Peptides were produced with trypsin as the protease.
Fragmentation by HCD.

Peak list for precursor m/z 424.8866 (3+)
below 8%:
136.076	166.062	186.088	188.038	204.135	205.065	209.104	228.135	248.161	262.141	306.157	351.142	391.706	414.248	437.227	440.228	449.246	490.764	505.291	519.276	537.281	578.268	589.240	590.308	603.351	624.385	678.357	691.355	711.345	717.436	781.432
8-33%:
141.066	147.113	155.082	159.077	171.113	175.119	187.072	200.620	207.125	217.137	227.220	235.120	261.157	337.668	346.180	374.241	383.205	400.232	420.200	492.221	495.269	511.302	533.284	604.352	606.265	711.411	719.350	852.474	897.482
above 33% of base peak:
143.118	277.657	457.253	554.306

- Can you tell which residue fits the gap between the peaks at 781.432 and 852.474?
  A residue mass of 71.037, that of alanine (A), matches the observed gap of 71.042.

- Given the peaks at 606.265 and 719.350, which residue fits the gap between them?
  The difference is 113.085, which corresponds to leucine or isoleucine (L/I), residue mass 113.084.

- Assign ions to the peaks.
  * 175.119 = y1+ +R
* 400.232 = y3+ +PQ
* 200.620 = y3++
* 457.253 = y4+ +G
* 554.306 = y5+ +P
* 277.657 = y5++
* 781.432 = y7+ +NL
* 852.474 = y8+ +A
* 495.269 = y9++ +H
* 187.072 = b2+ +GE
* 492.221 = b5+ +PHA
* 606.265 = b6+ +N
* 719.350 = b7+ +L
* 383.205 = y3-NH3+
* 440.228 = y4-NH3+
* 537.281 = y5-NH3+
* 589.240 = b6-NH3+
* 159.077 = a2+
* 578.268 = a6+
* 691.355 = a7+
* 155.082 = internal-PG
* 186.088 = internal-AN
* 207.125 = internal-PH-CO
* 209.104 = internal-HA
* 228.135 = internal-NL
* 235.120 = internal-PH
* 306.157 = internal-PHA
* 420.200 = internal-PHAN
* 533.284 = internal-PHANL

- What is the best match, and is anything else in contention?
  GEPHANLPGPQR (prob. 0.99)

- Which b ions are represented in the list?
  b2, b5, b6 and b7.

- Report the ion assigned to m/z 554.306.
  The peak at m/z 554.306 comes from y5+, that is, the last 5 residues (PGPQR), charge 1+.

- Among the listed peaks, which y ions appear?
  y1, y3, y4, y5, y7, y8 and y9.

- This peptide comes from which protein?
  Carnitine palmitoyltransferase 1Aa (Liver) isoform X1 (cpt1aa, A0AC58FZ10), residues 508 to 519.